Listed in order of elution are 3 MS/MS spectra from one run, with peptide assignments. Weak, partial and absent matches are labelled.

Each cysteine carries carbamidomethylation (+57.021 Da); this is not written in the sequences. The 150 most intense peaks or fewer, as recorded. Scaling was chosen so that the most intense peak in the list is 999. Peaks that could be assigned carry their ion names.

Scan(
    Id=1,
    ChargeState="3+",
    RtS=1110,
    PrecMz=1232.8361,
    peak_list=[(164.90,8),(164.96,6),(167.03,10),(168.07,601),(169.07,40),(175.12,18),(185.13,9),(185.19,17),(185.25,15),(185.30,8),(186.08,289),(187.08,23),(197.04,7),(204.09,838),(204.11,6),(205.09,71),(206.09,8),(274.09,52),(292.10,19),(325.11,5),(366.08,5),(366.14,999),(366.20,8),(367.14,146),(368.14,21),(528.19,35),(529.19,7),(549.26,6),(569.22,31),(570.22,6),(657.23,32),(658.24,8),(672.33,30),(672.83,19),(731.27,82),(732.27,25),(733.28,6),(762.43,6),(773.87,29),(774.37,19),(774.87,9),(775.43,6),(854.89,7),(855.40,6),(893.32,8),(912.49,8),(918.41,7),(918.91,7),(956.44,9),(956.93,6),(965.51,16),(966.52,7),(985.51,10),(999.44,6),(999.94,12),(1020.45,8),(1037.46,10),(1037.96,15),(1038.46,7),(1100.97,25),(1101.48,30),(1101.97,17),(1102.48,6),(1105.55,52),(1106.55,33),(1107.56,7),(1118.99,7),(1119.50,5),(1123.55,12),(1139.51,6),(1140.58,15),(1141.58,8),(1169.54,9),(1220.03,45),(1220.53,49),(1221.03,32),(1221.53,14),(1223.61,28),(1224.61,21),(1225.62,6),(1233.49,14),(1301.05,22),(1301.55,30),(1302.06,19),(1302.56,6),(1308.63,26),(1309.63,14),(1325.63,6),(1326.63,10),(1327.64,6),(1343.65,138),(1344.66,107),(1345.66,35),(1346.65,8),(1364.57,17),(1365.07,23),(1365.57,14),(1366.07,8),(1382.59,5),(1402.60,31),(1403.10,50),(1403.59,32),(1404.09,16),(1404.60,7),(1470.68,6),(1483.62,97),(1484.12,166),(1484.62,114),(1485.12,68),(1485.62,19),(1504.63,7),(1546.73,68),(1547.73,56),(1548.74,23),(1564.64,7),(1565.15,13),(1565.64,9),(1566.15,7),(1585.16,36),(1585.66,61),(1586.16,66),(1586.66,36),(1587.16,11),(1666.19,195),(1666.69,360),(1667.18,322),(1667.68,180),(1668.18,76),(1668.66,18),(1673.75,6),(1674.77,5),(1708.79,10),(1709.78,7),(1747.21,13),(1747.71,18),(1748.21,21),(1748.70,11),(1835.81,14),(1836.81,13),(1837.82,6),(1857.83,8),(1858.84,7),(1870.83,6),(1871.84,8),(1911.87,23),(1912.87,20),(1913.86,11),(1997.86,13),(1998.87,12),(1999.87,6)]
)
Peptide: not identified

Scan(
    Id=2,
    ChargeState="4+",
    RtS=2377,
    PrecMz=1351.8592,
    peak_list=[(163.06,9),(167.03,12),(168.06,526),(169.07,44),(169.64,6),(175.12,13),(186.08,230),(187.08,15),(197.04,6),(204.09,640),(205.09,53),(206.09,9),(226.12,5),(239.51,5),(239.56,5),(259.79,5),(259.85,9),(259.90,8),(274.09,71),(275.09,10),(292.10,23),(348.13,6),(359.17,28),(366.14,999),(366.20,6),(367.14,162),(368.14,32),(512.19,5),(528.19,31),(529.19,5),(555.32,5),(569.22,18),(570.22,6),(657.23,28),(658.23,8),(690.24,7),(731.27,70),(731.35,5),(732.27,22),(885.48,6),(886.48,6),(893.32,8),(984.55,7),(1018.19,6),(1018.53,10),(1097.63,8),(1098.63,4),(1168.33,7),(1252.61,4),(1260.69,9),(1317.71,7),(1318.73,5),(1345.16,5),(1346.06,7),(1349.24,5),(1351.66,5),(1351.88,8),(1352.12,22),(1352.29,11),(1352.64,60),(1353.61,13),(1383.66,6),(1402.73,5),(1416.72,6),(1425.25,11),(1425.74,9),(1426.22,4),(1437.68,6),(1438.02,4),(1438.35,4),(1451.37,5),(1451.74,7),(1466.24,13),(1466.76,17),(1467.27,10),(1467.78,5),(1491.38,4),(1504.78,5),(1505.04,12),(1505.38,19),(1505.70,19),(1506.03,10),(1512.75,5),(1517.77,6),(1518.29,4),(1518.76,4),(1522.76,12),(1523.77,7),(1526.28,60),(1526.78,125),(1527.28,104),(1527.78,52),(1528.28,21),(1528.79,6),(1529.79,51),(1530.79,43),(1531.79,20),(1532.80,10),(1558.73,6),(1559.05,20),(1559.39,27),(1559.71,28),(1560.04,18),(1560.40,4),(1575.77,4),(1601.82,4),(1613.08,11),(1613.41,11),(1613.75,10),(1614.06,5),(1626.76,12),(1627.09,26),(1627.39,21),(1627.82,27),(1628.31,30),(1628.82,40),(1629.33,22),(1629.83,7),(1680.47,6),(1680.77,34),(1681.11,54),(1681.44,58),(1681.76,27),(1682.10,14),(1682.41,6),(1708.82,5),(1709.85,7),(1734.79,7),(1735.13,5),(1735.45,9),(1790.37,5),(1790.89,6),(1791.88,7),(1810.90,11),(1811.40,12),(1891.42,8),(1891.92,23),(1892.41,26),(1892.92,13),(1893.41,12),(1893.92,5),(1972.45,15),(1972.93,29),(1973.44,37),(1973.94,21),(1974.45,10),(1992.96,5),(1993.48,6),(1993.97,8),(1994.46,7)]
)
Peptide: no peptide assigned

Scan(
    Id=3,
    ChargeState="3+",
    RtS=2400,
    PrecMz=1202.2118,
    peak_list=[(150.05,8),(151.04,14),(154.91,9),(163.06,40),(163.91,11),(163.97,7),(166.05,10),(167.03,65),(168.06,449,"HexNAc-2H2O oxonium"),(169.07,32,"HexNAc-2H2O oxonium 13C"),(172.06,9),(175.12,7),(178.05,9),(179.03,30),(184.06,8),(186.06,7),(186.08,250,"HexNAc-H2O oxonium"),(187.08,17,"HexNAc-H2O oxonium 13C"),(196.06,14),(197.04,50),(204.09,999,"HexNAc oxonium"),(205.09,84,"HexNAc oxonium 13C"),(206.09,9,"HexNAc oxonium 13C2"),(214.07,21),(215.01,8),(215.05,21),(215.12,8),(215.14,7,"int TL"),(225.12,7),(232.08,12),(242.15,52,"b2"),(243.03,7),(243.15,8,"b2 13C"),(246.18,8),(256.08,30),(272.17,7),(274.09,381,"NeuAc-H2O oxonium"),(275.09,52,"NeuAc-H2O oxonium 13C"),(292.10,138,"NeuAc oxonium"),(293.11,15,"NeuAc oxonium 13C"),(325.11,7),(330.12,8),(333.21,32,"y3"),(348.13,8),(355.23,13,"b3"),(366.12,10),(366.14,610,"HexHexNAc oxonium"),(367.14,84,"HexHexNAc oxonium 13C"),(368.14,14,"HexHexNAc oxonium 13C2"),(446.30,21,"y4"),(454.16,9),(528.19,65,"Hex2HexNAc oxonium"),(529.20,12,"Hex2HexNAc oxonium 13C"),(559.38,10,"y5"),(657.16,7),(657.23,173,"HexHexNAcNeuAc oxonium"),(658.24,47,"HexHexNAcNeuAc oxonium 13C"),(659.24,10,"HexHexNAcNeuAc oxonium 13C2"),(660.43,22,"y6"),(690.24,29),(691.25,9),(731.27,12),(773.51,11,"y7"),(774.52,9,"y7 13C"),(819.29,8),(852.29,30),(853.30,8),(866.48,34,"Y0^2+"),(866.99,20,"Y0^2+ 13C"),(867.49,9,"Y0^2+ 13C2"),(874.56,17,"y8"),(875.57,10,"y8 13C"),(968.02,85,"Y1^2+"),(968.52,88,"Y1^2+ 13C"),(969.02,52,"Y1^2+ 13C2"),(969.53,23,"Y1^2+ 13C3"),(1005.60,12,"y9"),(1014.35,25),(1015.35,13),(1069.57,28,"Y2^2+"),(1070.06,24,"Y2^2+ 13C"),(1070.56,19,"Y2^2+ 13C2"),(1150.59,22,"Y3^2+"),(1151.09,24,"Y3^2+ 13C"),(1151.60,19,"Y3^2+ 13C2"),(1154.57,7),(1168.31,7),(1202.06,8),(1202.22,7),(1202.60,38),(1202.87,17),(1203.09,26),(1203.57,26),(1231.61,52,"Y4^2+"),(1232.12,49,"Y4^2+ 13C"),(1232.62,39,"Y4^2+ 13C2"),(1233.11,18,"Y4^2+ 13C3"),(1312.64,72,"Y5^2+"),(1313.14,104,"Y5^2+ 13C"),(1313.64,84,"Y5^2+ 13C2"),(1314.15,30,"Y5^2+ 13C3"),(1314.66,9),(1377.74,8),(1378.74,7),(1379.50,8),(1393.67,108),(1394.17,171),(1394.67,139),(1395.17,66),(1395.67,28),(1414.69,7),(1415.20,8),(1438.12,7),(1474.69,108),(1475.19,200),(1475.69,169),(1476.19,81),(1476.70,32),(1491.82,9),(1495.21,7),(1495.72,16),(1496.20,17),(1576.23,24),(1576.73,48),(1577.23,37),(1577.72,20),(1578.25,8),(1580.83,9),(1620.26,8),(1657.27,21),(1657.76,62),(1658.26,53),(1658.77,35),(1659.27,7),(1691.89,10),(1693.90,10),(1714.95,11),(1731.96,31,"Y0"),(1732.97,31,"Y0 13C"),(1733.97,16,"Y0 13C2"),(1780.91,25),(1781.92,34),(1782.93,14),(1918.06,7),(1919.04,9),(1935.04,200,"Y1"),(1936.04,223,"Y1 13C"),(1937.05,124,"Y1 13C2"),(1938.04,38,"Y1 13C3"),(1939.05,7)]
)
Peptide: LQLSNGN(HexNAc3Hex6NeuAc1)MTLTLLSVK, probability 90%
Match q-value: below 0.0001

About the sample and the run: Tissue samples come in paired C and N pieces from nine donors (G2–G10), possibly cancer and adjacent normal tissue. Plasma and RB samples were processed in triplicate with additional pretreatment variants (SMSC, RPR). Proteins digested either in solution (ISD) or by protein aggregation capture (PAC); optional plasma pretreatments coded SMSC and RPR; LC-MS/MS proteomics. Proteins were subjected to digestion with trypsin. The spectra were recorded with HCD fragmentation.